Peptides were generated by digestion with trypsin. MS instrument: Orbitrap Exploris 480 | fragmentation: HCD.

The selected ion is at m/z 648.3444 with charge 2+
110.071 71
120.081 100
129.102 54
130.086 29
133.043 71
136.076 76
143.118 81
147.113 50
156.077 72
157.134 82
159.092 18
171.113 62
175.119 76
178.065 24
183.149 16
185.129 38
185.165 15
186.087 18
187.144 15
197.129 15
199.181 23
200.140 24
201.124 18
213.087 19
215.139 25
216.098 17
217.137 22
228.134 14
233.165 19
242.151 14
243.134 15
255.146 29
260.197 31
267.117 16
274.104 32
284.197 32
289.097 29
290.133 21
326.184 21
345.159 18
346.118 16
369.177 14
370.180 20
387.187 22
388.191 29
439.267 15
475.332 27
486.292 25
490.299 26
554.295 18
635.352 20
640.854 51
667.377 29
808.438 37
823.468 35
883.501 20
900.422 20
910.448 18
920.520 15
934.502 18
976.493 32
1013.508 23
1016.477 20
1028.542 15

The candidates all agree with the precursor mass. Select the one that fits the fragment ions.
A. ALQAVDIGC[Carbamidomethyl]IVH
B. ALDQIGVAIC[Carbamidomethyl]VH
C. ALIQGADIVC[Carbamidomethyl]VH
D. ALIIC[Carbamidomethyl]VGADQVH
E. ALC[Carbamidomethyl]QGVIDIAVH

E fits best. Count of matched b and y ions: 3 for A, 3 for B, 3 for C, 3 for D and 9 for E.

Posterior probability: 99%
Assigned peaks: 156.077 -> y1; 255.146 -> y2; 326.184 -> y3; 439.267 -> y4; 554.295 -> y5; 667.377 -> y6; 823.468 -> y8; 185.129 -> b2; 345.159 -> b3; 934.502 -> y9-NH3; 157.134 -> a2; 284.197 -> int IAV; 346.118 -> int C[Carbamidomethyl]QG; 110.071 -> immonium H; 133.043 -> immonium C(cam)